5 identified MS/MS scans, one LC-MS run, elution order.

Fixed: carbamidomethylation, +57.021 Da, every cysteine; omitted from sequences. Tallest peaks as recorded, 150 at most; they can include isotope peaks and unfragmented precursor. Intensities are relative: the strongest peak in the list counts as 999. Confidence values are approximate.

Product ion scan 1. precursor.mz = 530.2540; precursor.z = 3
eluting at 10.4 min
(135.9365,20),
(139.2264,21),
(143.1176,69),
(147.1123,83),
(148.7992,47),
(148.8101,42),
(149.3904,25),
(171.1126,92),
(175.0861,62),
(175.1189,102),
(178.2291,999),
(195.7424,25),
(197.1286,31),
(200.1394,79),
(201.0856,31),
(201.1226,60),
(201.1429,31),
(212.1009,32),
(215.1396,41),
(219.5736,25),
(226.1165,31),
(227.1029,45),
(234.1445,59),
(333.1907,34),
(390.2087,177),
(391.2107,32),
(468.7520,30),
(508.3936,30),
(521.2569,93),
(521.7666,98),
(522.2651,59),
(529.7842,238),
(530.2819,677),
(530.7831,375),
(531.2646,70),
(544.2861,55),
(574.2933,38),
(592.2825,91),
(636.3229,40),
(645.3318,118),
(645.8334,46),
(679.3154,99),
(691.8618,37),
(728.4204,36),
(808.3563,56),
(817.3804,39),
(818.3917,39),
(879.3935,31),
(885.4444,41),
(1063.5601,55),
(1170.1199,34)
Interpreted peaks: 175.1189 y_1+; 333.1907 y_3+; 390.2087 y_4+; 592.2825 y_5+; 679.3154 y_6+; 808.3563 y_7+; 879.3935 y_8+; 200.1394 b_2+; 391.2107 y_4+ isotope
Peptide: KAGHQTSAESW(+15.99)GTGR
Match probability: 0.90

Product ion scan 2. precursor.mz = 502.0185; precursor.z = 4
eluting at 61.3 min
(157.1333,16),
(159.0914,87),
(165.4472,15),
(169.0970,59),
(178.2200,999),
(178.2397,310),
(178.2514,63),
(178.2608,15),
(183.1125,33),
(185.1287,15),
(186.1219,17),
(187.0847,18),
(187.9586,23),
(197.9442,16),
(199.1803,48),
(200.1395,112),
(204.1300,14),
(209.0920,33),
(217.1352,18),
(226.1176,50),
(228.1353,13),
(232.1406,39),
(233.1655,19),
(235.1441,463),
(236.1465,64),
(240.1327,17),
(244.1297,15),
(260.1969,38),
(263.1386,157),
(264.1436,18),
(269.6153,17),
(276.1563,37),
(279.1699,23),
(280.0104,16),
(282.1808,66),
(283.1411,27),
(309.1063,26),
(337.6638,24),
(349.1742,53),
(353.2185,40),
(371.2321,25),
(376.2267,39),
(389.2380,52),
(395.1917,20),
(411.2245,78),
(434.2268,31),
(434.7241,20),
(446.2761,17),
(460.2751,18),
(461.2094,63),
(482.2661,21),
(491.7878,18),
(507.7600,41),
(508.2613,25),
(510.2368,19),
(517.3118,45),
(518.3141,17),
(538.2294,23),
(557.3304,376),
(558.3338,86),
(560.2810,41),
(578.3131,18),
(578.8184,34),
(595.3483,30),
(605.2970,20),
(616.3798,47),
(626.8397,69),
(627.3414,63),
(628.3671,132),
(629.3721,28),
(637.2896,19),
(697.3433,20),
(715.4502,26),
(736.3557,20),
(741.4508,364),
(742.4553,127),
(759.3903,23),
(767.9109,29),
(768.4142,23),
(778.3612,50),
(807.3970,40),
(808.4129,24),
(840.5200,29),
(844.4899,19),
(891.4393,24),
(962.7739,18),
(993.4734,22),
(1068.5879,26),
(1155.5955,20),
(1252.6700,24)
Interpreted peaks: 260.1969 y_2+; 446.2761 y_3+; 517.3118 y_4+; 616.3798 y_5+; 715.4502 y_6+; 844.4899 y_7+; 1068.5879 y_9+; 1155.5955 y_10+; 578.3131 y_10++; 1252.6700 y_11+; 626.8397 y_11++; 767.9109 y_14++; 228.1353 b_2+; 482.2661 y_8-H2O++; 759.3903 y_14-NH3++; 736.3557 b_7-NH3+; 637.2896 b_12-NH3++; 200.1395 a_2+; 159.0914 imm. W; 518.3141 y_4+ isotope; 627.3414 y_11++ isotope; 768.4142 y_14++ isotope
Peptide: NLDKPANPSSHEVVAWIK
Match probability: 0.90

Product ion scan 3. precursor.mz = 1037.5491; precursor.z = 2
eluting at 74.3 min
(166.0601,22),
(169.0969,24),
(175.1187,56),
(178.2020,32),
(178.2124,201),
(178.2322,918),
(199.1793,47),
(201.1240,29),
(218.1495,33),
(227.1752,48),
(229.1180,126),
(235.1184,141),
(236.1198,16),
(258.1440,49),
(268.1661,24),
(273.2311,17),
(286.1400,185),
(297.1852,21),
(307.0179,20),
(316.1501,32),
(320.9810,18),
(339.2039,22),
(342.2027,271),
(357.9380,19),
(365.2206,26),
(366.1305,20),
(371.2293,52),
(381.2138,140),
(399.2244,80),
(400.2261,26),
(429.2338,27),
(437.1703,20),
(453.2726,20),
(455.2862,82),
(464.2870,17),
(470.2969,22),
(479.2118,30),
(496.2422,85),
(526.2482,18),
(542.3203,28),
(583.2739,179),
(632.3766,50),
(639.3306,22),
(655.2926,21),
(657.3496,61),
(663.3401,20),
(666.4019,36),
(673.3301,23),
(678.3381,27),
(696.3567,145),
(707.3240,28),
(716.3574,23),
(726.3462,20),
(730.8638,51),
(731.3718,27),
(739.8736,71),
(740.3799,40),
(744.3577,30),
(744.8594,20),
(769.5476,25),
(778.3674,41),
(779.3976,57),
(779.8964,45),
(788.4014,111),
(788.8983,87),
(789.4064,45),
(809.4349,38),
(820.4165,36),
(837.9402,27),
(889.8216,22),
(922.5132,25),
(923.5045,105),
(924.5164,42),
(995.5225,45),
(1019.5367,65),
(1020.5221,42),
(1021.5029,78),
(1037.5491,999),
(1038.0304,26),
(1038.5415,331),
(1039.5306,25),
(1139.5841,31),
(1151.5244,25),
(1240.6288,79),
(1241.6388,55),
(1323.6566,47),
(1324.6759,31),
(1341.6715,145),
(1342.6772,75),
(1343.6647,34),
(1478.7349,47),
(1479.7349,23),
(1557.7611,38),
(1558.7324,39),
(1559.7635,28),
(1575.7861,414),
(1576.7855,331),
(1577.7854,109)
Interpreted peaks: 175.1187 y_1+; 666.4019 y_5+; 923.5045 y_7+; 1139.5841 y_9+; 1240.6288 y_10+; 1341.6715 y_11+; 1478.7349 y_12+; 739.8736 y_12++; 1575.7861 y_13+; 788.4014 y_13++; 837.9402 y_14++; 286.1400 b_3+; 399.2244 b_4+; 1020.5221 y_8-H2O+; 1021.5029 y_8-NH3+; 1323.6566 y_11-H2O+; 730.8638 y_12-H2O++; 1557.7611 y_13-H2O+; 779.3976 y_13-H2O++; 381.2138 b_4-H2O+; 258.1440 a_3+; 371.2293 a_4+; 400.2261 b_4+ isotope; 731.3718 y_12-H2O++ isotope; 740.3799 y_12++ isotope; 779.8964 y_13-H2O++ isotope; 788.8983 y_13++ isotope; 789.4064 y_13++ 2nd isotope; 1241.6388 y_10+ isotope; 1342.6772 y_11+ isotope; 1479.7349 y_12+ isotope; 1576.7855 y_13+ isotope; 1577.7854 y_13+ 2nd isotope
Peptide: N(+0.98)GLLVPHTTTDQELQHLR picked at isotope +1
Match probability: 0.90

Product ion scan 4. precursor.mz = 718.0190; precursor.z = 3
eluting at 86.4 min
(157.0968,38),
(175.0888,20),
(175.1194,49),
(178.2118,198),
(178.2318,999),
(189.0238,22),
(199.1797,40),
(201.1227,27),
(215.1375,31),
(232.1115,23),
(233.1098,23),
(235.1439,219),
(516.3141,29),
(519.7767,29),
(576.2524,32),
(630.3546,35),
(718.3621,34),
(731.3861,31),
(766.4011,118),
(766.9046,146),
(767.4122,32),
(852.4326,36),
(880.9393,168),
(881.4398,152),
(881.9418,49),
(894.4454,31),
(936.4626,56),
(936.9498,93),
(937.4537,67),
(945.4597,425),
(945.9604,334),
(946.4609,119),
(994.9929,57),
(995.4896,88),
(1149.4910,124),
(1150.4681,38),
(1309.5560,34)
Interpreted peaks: 175.1194 y_1+; 516.3141 y_4+; 630.3546 y_5+; 766.4011 y_13++; 852.4326 y_15++; 880.9393 y_16++; 945.4597 y_17++; 994.9929 y_18++; 936.4626 y_17-H2O++; 936.9498 y_17-NH3++; 235.1439 a_2+; 766.9046 y_13++ isotope; 767.4122 y_13++ 2nd isotope; 881.4398 y_16++ isotope; 881.9418 y_16++ 2nd isotope; 937.4537 y_17-NH3++ isotope; 945.9604 y_17++ isotope; 946.4609 y_17++ 2nd isotope; 995.4896 y_18++ isotope
Peptide: YVEGGDAGNRENFINELVR
Match probability: 0.90

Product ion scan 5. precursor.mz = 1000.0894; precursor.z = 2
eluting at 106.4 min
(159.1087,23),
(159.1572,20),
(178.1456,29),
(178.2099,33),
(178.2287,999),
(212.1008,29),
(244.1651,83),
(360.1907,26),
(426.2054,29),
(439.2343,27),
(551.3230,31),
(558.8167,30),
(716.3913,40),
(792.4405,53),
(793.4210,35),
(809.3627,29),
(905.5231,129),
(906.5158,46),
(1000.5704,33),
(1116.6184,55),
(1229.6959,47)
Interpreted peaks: 244.1651 y_2+; 792.4405 b_9+; 905.5231 b_10+; 1116.6184 b_12+; 558.8167 b_12++; 1229.6959 b_13+; 439.2343 internal-PNIN
Peptide: GVTIAHGGVLPNINSVLLPK
Match probability: 0.85

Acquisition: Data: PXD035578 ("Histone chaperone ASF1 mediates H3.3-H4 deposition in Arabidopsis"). Biological source: Arabidopsis thaliana. For digestion, trypsin was used. The data were collected using HCD fragmentation.